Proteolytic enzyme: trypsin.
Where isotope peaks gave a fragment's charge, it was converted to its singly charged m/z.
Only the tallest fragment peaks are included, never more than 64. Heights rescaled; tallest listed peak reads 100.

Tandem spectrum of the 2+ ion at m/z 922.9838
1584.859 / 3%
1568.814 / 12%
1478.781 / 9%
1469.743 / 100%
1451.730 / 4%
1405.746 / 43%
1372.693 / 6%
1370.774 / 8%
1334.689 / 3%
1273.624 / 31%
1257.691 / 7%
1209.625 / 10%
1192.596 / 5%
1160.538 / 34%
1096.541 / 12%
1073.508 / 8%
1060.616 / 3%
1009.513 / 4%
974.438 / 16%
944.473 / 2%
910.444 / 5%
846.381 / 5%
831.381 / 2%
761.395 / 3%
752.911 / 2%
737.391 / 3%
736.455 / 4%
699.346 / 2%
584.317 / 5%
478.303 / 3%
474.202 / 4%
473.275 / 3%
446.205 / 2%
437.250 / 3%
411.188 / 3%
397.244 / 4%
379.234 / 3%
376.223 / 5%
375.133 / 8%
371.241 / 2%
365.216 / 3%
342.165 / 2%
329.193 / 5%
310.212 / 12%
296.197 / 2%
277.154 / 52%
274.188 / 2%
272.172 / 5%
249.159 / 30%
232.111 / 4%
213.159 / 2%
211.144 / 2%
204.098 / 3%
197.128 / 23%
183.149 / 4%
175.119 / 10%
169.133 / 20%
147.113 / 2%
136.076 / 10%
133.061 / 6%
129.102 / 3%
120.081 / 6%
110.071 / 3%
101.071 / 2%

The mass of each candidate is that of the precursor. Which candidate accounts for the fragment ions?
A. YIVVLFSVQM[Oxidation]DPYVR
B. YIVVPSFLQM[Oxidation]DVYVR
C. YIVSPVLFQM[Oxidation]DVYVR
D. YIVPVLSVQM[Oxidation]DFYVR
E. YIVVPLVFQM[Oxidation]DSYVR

Candidate D: YIVPVLSVQM[Oxidation]DFYVR. Compare the matched b and y ions: 7 for A, 8 for B, 8 for C, 16 for D and 9 for E.

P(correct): 99%
Peak annotations:
101.071 → imm. Q
120.081 → imm. F
136.076 → imm. Y
169.133 → internal-VP-CO
175.119 → y1
197.128 → internal-VP
213.159 → internal-IV
249.159 → a2
274.188 → y2
277.154 → b2
296.197 → internal-VPV
310.212 → internal-IVP
376.223 → b3
397.244 → internal-PVLS
437.250 → y3
473.275 → b4
584.317 → y4
699.346 → y5
846.381 → y6
910.444 → y7-CH4SO
974.438 → y7
1009.513 → y8-CH4SO
1073.508 → y8
1096.541 → y9-CH4SO
1160.538 → y9
1209.625 → y10-CH4SO
1273.624 → y10
1372.693 → y11
1405.746 → y12-CH4SO
1451.730 → y12-H2O
1469.743 → y12
1568.814 → y13